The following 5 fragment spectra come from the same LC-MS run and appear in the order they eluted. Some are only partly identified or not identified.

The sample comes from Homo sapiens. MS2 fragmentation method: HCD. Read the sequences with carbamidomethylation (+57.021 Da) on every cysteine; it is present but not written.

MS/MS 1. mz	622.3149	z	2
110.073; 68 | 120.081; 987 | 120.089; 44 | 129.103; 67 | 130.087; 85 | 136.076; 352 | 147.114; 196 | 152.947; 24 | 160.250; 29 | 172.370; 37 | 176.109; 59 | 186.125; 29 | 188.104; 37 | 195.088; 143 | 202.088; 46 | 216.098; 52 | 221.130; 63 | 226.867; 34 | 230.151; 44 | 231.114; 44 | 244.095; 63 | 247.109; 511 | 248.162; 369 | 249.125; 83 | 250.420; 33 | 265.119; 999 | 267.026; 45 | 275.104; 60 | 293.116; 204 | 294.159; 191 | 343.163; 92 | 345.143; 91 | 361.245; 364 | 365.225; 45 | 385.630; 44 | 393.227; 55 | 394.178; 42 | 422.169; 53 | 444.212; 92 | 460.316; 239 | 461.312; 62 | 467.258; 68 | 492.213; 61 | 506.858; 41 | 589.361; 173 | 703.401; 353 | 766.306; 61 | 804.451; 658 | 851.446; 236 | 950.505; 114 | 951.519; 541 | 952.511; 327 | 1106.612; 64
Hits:
  EYFTNEVLTK (confidence 99%)
Peak assignments:
mz,ion
120.08,imm F
129.10,y1-H2O
130.09,y1-NH3
136.08,imm Y
147.11,y1
188.10,internal TN-CO
216.10,internal TN
221.13,internal FT-CO
230.15,y2-H2O
231.11,internal FT-H2O
244.10,internal NE
248.16,y2
249.13,internal FT
265.12,a2
275.10,b2-H2O
293.12,b2
343.16,internal NEV
345.14,internal TNE
361.25,y3
422.17,b3-H2O
444.21,internal TNEV
460.32,y4
467.26,y8-H2O²⁺
492.21,internal FTNE
589.36,y5
703.40,y6
766.31,b6-H2O
804.45,y7
951.52,y8
Probable second peptide in the scan: HGVVPLATYMR [z=2] - b2 195.09, b3 294.16, b4 393.23, y7 851.45, y10 1106.61

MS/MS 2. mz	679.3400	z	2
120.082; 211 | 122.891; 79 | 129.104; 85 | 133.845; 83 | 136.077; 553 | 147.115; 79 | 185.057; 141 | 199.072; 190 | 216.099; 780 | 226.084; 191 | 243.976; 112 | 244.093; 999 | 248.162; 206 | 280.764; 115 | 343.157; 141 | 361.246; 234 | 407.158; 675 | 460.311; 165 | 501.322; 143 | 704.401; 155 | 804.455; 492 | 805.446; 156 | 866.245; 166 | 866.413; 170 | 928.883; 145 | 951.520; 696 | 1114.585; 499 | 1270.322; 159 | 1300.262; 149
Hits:
  NEYFTNEVLTK (confidence 99%)
Peak assignments:
mz,ion
120.08,imm F
129.10,y1-H2O
136.08,imm Y
147.12,y1
216.10,a2
226.08,b2-H2O
244.09,b2
248.16,y2
361.25,y3
407.16,b3
460.31,y4
804.46,y7
951.52,y8
1114.59,y9

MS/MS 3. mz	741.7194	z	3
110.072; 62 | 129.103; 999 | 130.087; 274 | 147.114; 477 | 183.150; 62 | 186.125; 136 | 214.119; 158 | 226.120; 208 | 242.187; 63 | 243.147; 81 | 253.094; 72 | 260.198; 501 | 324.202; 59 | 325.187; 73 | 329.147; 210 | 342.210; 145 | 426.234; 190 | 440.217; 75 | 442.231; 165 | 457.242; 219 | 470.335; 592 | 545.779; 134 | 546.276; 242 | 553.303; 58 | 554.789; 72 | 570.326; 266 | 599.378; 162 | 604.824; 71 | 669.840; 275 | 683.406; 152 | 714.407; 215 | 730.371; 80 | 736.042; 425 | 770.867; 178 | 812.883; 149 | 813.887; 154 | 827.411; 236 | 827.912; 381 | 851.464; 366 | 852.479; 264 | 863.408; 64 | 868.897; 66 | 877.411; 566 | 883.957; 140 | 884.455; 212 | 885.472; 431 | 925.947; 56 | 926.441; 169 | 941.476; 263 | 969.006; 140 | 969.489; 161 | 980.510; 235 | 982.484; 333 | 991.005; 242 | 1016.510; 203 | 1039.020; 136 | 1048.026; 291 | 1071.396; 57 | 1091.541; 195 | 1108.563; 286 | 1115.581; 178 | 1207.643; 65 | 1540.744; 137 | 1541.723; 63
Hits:
  KNVDLLSDMVQEHDEPILK (confidence 99%)
Peak assignments:
mz,ion
110.07,imm H
129.10,y1-H2O
130.09,y1-NH3
147.11,y1
186.13,internal NV-CO
214.12,internal NV
226.12,b2-NH3
242.19,y2-H2O
243.15,b2
253.09,internal HD
260.20,y2
324.20,b3-H2O
325.19,b3-NH3
329.15,internal NVD
342.21,b3
426.23,y7²⁺
440.22,b4-NH3
442.23,internal NVDL
457.24,b4
470.34,y4
545.78,y9-H2O²⁺
546.28,y9-NH3²⁺
553.30,b5-NH3
554.79,y9²⁺
570.33,b5
599.38,y5
669.84,y11²⁺
683.41,b6
714.41,y6
736.04,parent-NH3³⁺
770.87,y13²⁺
812.88,b14²⁺
827.41,y14²⁺
827.91,y14²⁺ iso1
851.46,y7
868.90,b15-NH3²⁺
877.41,b15²⁺
883.96,y15²⁺
884.46,y15²⁺ iso1
885.47,b8
925.95,b16²⁺
941.48,y16²⁺
980.51,y8
982.48,b17²⁺
991.01,y17²⁺
1016.51,b9
1039.02,b18²⁺
1048.03,y18²⁺
1091.54,y9-NH3
1108.56,y9
1115.58,b10
1207.64,y10
1540.74,y13

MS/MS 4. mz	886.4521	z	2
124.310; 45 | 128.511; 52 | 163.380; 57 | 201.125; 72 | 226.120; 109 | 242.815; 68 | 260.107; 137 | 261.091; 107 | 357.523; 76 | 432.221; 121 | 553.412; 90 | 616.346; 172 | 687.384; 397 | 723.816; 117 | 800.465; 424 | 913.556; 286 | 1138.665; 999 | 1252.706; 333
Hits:
  QMMQNPQILAALQER isolated at M+1 (confidence 50%)
  Q(deam)MMQNPQILAALQER (confidence 25%)
  QMMQ(deam)NPQILAALQER (confidence 15%)
Peak assignments (best match):
mz,ion
226.12,internal PQ
260.11,b2
432.22,y3
616.35,y5
687.38,y6
800.47,y7
913.56,y8
1138.67,y10
1252.71,y11

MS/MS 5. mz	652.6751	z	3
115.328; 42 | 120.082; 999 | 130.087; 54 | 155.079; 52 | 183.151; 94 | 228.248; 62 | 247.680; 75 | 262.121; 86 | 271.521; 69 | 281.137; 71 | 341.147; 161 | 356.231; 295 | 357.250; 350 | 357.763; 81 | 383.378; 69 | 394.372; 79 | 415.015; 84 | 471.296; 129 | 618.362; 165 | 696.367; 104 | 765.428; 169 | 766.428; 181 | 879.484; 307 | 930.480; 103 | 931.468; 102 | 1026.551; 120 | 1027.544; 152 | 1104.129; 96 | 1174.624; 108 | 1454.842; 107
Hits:
  KQVPNESFFNFFNPLK (confidence 99%)
Peak assignments:
mz,ion
120.08,imm F
130.09,y1-NH3
262.12,internal FN
341.15,internal PNE
356.23,b3
357.25,y3
471.30,y4
618.36,y5
696.37,b6
765.43,y6
879.48,y7
930.48,b8
1026.55,y8